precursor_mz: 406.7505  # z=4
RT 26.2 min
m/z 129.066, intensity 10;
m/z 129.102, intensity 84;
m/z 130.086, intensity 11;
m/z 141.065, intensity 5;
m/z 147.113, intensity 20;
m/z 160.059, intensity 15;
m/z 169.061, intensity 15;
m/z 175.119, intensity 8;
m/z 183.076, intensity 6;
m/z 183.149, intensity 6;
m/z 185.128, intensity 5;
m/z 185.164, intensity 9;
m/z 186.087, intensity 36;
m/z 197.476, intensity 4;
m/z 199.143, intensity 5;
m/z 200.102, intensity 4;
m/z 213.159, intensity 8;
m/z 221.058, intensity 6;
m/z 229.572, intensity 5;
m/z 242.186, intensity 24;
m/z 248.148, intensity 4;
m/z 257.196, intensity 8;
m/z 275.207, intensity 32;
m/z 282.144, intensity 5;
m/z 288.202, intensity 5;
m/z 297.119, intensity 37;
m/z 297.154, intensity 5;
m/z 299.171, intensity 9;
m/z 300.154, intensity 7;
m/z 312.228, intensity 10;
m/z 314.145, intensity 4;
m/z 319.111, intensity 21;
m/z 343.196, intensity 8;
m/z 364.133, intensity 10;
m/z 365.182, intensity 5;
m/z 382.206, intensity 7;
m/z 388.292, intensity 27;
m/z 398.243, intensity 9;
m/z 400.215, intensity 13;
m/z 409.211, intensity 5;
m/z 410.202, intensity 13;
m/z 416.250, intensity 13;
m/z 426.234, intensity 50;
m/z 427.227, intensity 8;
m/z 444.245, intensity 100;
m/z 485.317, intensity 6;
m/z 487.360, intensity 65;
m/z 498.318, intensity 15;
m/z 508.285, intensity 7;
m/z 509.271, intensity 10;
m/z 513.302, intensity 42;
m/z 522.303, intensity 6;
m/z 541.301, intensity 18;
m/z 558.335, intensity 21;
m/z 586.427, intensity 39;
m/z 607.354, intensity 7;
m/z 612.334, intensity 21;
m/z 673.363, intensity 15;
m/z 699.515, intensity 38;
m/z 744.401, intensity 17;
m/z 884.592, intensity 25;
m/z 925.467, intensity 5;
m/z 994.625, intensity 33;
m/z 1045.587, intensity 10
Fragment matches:
| m/z | ion |
|---|---|
| 147.11 | y1 |
| 275.21 | y2 |
| 388.29 | y3 |
| 487.36 | y4 |
| 586.43 | y5 |
| 699.52 | y6 |
| 884.59 | y8 |
| 343.20 | b3 |
| 444.25 | b4 |
| 541.30 | b5 |
| 612.33 | b6 |
| 925.47 | b9 |
| 129.10 | y1-H2O |
| 130.09 | y1-NH3 |
| 257.20 | y2-H2O |
| 498.32 | y9-NH3 2+ |
| 426.23 | b4-H2O |
| 416.25 | a4 |
| 513.30 | a5 |
| 185.16 | int LV-CO |
| 186.09 | int QG |
| 199.14 | int VV |
| 200.10 | int AQ |
| 213.16 | int LV |
| 242.19 | int LK |
| 297.15 | int PAQ |
| 299.17 | int GQL |
| 312.23 | int LVV |
| 314.15 | int QGQ |
| 427.23 | int QGQL |
Proposed peptide: KVDTPAQGQLVVLKK
Estimated probability: 99%
Runners-up: n/a
Modifications: none; Molecular formula: C73H130N20O21; Explained intensity: 67%; Cleavages seen: 11 of 14; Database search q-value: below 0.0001; Order not shown by the fragments: K1-D3, G8-Q9

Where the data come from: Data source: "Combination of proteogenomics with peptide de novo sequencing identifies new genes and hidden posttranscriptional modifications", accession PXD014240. organism=Sordaria macrospora. Recorded for this sample: strain: R19027 (wild type); genotype: wild type; genome: PRJNA391581; material: mycelium; time: 7 days; medium: BMM liquid medium; method: trypsin digestion, pH 8. The proteins had been digested by trypsin.